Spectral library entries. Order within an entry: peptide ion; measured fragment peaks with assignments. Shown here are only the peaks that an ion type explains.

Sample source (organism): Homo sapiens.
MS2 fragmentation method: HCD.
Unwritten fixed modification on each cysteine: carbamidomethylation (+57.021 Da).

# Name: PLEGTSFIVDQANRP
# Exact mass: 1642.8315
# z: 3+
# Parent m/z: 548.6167
Mass, Int., annotation
116.070, 1458, y1+
120.080, 3835, immonium F
183.149, 1289, a2+
187.107, 280, int(VD-CO)
211.143, 554, b2+
215.102, 1216, int(VD)
244.091, 1501, int(DQ)
272.171, 637, y2+
315.127, 265, int(DQA)
340.185, 1655, b3+
386.214, 2715, y3+
397.207, 289, b4+
457.249, 4949, y4+
480.243, 1125, b5-H2O+
498.253, 498, b5+
567.278, 1829, b6-H2O+
568.282, 1959, y5-NH3+
585.307, 6865, y5+
683.310, 1631, y6-NH3+
700.335, 10000, y6+
704.359, 1342, a7+
714.343, 3855, b7-H2O+
732.354, 3906, b7+
799.402, 6641, y7+
817.439, 468, a8+
827.419, 1201, b8-H2O+
845.434, 3193, b8+
912.485, 522, y8+
Est. probability: 0.99

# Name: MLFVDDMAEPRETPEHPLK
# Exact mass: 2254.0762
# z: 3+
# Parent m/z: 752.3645
Mass, Int., annotation
102.055, 697, immonium E
104.053, 2218, immonium M
110.072, 1484, immonium H
120.081, 5391, immonium F
129.102, 2380, y1-H2O+
130.087, 1404, y1-NH3+
147.113, 3914, y1+
217.137, 10000, a2+
219.150, 2053, int(FV-CO)
233.166, 581, int(LF-CO)
235.120, 591, int(HP)
245.132, 4119, b2+
247.145, 458, int(FV)
260.198, 491, y2+
261.161, 499, int(LF)
357.249, 3335, y3+
392.199, 2213, b3+
602.329, 1422, y10++
767.891, 526, y13++
825.399, 1305, y14++
825.903, 1583, y14++ isotope
882.915, 3926, y15++
932.446, 4702, y16++
1005.984, 7959, y17++
1062.510, 1282, y18++
Est. probability: 0.99

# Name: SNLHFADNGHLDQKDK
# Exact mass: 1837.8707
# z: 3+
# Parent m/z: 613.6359
Mass, Int., annotation
110.072, 9418, immonium H
120.081, 4271, immonium F
129.103, 6298, y1-H2O+
130.087, 1589, y1-NH3+
147.114, 4208, y1+
202.083, 10000, b2+
262.141, 3127, y2+
357.181, 800, int(LDQ)
372.227, 1318, y3-H2O+
424.234, 2756, a4+
442.236, 1350, y7++
452.227, 2888, b4+
471.201, 1003, int(HFAD)
478.713, 953, b9++
500.282, 997, y4-H2O+
508.912, 3890, y13+++
518.295, 3198, y4+
527.769, 2819, y9++
571.301, 1113, a5+
599.293, 1207, b5+
607.628, 1152, parent-H2O+++
607.962, 5403, parent-NH3+++
620.804, 4159, y11++
633.324, 5188, y5+
661.308, 1017, b12++
661.810, 1195, b12++ isotope
694.339, 5081, y12++
694.837, 5995, y12++ isotope
729.379, 827, y6-NH3+
746.412, 5144, y6+
762.862, 4222, y13++
785.355, 1147, b7+
956.439, 1362, b9+
Est. probability: 0.99

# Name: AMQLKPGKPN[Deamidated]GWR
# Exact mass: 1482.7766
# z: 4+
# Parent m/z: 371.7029
Mass, Int., annotation
158.093, 259, y1-NH3+
159.093, 242, immonium W
175.090, 3648, a2+
175.119, 1377, y1+
203.086, 931, b2+
283.177, 3744, int(KPG)
304.830, 245, y8+++
315.654, 5178, y5++
331.144, 884, b3+
379.702, 535, y6++
408.212, 355, y7++
411.272, 706, int(KPGK)
418.221, 10000, y3+
427.907, 258, y11+++
456.740, 5746, y8++
471.587, 906, y12+++
471.922, 995, y12+++ isotope
495.258, 1659, int(PGKPN[Deamidated])
516.225, 441, y4-NH3+
520.788, 1469, y9++
533.248, 4493, y4+
577.331, 774, y10++
630.302, 8683, y5+
632.846, 715, y11-NH3++
641.358, 447, y11++
815.418, 883, y7+
912.472, 2466, y8+
Est. probability: 0.99